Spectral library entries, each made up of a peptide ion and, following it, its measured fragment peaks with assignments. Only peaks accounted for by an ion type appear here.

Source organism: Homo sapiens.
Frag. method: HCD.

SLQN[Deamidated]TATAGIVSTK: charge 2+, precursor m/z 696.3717
> 129.102|9 "y1-H2O"
> 147.113|11 "y1"
> 173.092|4 "TA internal"
> 173.128|99 "a2"
> 201.123|34 "b2"
> 242.149|9 "LQ internal"
> 248.160|10 "y2"
> 327.129|9 "QN[Deamidated]T-H2O internal"
> 329.182|9 "b3"
> 335.193|42 "y3"
> 345.140|9 "QN[Deamidated]T internal"
> 434.261|35 "y4"
> 547.348|8 "y5"
> 587.308|81 "y12-H2O 2+"
> 596.315|10 "y12 2+"
> 604.366|41 "y6"
> 675.403|46 "y7"
> 776.449|48 "y8"
> 847.486|52 "y9"
> 948.533|23 "y10"
> 1045.553|8 "y11-H2O"
> 1063.561|100 "y11"
> 1173.605|7 "y12-H2O"
> 1174.599|18 "y12-NH3"
> 1191.615|10 "y12"
Match probability: 99%